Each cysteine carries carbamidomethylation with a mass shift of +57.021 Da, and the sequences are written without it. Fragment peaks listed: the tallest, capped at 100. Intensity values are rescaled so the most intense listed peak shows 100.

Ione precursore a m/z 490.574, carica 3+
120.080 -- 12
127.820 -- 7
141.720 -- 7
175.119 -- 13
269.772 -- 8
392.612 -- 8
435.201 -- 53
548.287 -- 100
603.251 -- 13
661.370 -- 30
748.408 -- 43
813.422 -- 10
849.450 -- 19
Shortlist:
  GGGTGSGFTSLLMER, probability 90%
Formula: C61H100N18O22S; Calculated mass: 1468.6980 Da; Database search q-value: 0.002; Stretches of unproven order: G1-F8, M13-E14
Identified fragments:
y4	548.29
y3	435.20
y6	748.41
y5	661.37
y7	849.45
b8-H2O	603.25
y1	175.12
imm(F)	120.08

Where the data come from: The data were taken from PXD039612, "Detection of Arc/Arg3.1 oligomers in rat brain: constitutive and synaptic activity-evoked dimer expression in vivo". Source organism: Rattus norvegicus. Protein cleavage by trypsin. Instrument and fragmentation method: Orbitrap Exploris 480, HCD.